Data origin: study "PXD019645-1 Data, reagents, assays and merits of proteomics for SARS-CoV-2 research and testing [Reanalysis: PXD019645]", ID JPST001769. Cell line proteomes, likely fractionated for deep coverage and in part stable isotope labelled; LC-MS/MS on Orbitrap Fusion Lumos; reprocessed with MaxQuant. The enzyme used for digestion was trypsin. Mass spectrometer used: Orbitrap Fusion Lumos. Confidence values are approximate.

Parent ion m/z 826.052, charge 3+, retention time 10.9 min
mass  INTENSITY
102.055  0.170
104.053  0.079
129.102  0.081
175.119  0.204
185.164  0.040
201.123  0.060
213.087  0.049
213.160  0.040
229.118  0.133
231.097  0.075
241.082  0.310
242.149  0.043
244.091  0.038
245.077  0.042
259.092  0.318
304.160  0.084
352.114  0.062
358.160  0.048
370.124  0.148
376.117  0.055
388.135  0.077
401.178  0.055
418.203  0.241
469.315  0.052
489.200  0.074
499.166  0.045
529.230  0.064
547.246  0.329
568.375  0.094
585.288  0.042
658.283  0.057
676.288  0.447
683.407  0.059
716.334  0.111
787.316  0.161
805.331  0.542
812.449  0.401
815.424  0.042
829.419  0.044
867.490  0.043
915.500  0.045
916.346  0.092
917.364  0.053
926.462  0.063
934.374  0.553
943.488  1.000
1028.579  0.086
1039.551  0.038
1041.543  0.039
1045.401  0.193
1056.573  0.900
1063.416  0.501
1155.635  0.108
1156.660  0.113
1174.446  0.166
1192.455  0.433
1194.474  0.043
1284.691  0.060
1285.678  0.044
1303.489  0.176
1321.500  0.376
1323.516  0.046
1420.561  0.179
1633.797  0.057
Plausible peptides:
#1 KVIQVDEMIVEEEEEEENER, probability 0.99
Modified residues: none | Theoretical neutral mass: 2475.1323 Da | Intensity explained: 90% | Order taken from the database: K1-Q4
What each peak is:
m/z 943.49: b8
m/z 1056.57: b9
m/z 934.37: y7
m/z 805.33: y6
m/z 1063.42: y8
m/z 676.29: y5
m/z 1192.46: y9
m/z 812.45: b7
m/z 1321.50: y10
m/z 547.25: y4
m/z 259.09: int EE
m/z 241.08: int EE-H2O
m/z 418.20: y3
m/z 175.12: y1
m/z 1045.40: y8-H2O
m/z 1420.56: y11
m/z 1303.49: y10-H2O
m/z 102.06: immonium E
m/z 1174.45: y9-H2O
m/z 787.32: y6-H2O
m/z 370.12: int EEE-H2O
m/z 229.12: int VE
m/z 1155.64: b10
m/z 568.38: b5
m/z 1028.58: a9
m/z 304.16: y2
m/z 104.05: immonium M
m/z 388.14: int EEE
m/z 231.10: int EE-CO
m/z 489.20: int DEMI
m/z 529.23: y4-H2O
m/z 926.46: b8-NH3
m/z 201.12: int VE-CO
m/z 1284.69: b11
m/z 683.41: b6
m/z 658.28: y5-H2O
m/z 401.18: y3-NH3
m/z 376.12: int DEM
m/z 469.32: b4
m/z 358.16: int VEE
m/z 915.50: a8
m/z 242.15: int IQ
m/z 245.08: int DE
m/z 213.16: int VI
m/z 185.16: int VI-CO
m/z 1039.55: b9-NH3
m/z 244.09: int EN